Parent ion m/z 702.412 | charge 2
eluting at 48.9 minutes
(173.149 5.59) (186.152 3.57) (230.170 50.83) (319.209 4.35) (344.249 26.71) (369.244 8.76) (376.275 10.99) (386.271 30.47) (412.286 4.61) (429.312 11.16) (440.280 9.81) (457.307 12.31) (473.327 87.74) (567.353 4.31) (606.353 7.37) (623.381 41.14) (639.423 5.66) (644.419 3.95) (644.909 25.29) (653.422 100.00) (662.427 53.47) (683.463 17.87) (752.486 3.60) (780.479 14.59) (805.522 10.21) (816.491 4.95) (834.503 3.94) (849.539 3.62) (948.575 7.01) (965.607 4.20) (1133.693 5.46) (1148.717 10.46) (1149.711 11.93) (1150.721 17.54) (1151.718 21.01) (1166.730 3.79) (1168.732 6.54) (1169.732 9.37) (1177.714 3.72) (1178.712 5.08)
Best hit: [TMT6plex]-RAPS[Phospho]PLPK[TMT6plex]
Estimated probability: 0.99
Modifications: a TMT 6/10/11-plex tag on the N-terminus, phosphorylation on S4 and a TMT 6/10/11-plex tag on K8
Calculated mass: 1402.8103 Da
Bonds covered: 5 of 7
Protein match: Ubiquitin-associated domain-containing protein 1 (UBAC1, Q9BSL1)
Taxon: Homo sapiens
Precursor neutral mass: 1402.809 Da
Stretches of unproven order: P3-S4, P5-L6
Ions assigned: precursor-98^2 = 653.42 | y2 = 473.33 | cleaved tag = 230.17 | b4-98 = 623.38 | b1 = 386.27 | y4 = 683.46 | b2 = 457.31 | a2 = 429.31 | y1 = 376.28 | b2-17 = 440.28 | y6-98 = 849.54 | y5-98 = 752.49

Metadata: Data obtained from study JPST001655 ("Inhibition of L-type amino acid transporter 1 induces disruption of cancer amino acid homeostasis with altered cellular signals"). Taxon: Homo sapiens. Phosphoproteomics of three human biliary tract cancer cell lines treated briefly with the LAT1 inhibitor JPH203 versus untreated controls. Cells were treated for 15 or 30 minutes to find immediate phosphorylation signaling changes. Conditions of this sample: material: biliary tract cancer cells; strain: KKU-100; time: 15 min; extract: Fe(III)-IMAC phosphopeptide enrichment. Proteolysis: trypsin. Note that the instrument was Q Exactive.